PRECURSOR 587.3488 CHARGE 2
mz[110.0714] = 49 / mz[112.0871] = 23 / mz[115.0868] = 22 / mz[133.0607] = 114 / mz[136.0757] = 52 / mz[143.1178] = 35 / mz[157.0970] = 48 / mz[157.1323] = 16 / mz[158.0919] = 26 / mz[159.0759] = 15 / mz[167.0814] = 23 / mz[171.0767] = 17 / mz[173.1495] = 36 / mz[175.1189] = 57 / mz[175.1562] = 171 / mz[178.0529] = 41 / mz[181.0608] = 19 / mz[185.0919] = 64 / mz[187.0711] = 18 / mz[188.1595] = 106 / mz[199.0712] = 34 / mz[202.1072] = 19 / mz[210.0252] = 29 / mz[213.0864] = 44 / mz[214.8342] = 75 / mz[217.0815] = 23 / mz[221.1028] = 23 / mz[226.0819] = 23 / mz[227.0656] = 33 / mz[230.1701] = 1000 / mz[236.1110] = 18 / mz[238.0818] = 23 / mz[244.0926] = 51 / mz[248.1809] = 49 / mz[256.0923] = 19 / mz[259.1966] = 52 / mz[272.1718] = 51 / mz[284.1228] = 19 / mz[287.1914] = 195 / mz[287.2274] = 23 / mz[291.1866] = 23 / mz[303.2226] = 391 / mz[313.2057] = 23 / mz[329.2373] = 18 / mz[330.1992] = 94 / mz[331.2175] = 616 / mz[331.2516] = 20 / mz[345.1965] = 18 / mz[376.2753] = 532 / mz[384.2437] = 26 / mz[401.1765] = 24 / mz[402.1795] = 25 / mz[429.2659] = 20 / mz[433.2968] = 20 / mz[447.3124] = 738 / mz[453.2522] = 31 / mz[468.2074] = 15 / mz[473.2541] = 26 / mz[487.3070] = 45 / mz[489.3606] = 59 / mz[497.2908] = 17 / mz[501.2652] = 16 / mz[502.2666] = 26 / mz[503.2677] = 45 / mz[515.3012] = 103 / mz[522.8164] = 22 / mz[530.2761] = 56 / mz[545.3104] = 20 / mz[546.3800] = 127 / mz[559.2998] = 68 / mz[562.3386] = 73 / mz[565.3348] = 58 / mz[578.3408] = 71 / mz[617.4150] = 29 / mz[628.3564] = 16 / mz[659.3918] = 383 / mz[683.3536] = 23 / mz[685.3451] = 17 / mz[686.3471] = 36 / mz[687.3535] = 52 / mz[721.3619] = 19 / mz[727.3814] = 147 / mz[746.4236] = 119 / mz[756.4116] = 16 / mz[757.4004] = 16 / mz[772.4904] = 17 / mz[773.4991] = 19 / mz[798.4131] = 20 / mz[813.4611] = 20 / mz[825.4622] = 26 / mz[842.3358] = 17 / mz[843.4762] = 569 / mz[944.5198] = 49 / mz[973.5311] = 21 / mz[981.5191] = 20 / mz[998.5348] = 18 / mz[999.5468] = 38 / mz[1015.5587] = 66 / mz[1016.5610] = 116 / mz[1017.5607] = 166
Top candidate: [+229.1629]-TPSPDAK[+229.1629] [0.99]
Modified residues: a TMT 6/10/11-plex tag on the N-terminus and a TMT 6/10/11-plex tag on K7 | Monoisotopic mass: 1172.6807 Da | Matched intensity: 63% | Cleavages seen: 6 of 6 | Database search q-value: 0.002 | Observed mass: 1172.683 Da
Peak annotations: 157.0970: internal-PS-CO | 159.0759: internal-DA-CO | 167.0814: internal-PS-H2O | 185.0919: internal-PS | 187.0711: internal-DA | 213.0864: internal-PD | 230.1701: whole tag | 284.1228: internal-PDA | 303.2226: a1 | 330.1992: y4^2 | 331.2175: b1 | 376.2753: y1 | 447.3124: y2 | 468.2074: internal-PSPDA | 487.3070: a3 | 497.2908: b3-H2O | 515.3012: b3 | 545.3104: y3-NH3 | 562.3386: y3 | 578.3408: prec-H2O^2 | 659.3918: y4 | 727.3814: b5 | 746.4236: y5 | 798.4131: b6 | 825.4622: y6-H2O | 843.4762: y6

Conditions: Proteolysis was carried out with trypsin.